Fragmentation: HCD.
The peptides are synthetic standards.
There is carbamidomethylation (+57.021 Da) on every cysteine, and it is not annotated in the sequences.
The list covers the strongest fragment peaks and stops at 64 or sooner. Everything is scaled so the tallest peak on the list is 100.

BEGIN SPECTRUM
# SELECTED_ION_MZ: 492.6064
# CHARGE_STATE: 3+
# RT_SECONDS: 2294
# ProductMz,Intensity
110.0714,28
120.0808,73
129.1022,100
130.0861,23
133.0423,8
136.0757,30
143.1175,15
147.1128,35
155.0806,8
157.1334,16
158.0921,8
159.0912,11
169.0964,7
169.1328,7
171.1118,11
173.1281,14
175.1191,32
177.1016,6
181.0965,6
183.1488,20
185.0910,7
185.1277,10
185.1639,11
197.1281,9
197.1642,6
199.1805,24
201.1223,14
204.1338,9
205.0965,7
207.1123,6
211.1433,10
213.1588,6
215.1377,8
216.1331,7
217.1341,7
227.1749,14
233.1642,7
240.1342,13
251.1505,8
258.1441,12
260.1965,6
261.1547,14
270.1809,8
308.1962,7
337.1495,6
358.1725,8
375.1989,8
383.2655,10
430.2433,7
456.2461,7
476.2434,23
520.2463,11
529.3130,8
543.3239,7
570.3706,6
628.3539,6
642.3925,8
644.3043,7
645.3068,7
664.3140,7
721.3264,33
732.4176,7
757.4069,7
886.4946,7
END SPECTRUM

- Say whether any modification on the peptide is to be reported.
  No, none.

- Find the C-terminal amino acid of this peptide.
  That is lysine (K).

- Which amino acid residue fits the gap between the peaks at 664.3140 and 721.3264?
  The interval measures 57.0124 and matches glycine (G), residue mass 57.0215.

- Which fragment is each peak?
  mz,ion
147.1128,y1
204.1338,y2
261.1547,y3
375.1989,y4
476.2434,y5
664.3140,y7
721.3264,y8
642.3925,b6
129.1022,y1-H2O
130.0861,y1-NH3
358.1725,y4-NH3

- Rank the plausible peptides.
  #1 MKLIVGIGGMTNGGK: near certain